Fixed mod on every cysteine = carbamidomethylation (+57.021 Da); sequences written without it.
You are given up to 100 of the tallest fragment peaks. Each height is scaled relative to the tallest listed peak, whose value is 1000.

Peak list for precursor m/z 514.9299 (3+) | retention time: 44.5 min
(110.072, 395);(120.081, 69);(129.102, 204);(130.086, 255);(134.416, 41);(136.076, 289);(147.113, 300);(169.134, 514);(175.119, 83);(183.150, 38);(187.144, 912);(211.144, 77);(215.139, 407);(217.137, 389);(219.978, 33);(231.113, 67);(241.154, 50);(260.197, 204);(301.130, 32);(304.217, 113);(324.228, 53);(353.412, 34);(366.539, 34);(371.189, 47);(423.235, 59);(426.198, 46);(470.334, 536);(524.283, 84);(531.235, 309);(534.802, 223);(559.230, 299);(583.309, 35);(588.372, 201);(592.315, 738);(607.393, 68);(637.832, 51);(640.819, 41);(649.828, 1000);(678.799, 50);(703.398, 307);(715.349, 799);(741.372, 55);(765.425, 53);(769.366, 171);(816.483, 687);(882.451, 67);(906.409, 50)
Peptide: IMDDRFGALTFTR (prob. 99%)
Modified residues: none | Calculated mass: 1541.7660 Da | Bonds covered: 9 of 12 | Protein's organism: Synechocystis sp. | Precursor neutral mass: 1541.768 Da | Stretches of unproven order: R5-F6, G7-A8, F11-T12
Fragment ions: 120.081: immonium F; 175.119: y1; 217.137: a2; 423.235: y3; 524.283: y4; 534.802: y9++; 583.309: y10-H2O++; 592.315: y10++; 640.819: y11-H2O++; 649.828: y11++; 715.349: y12++; 765.425: y7; 906.409: b8

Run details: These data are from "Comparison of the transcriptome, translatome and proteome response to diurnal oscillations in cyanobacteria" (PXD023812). The sample was obtained from Synechocystis sp. PCC 6803 substr. GT-I. Experimental condition: strain: PCC 6803 substrain GT-I; material: cells; medium: BG-11; setting: turbidostat photobioreactor, artificial day-night light regime, 7% CO2. Digestion enzyme: trypsin. Which instrument and fragmentation? Q Exactive HF and HCD.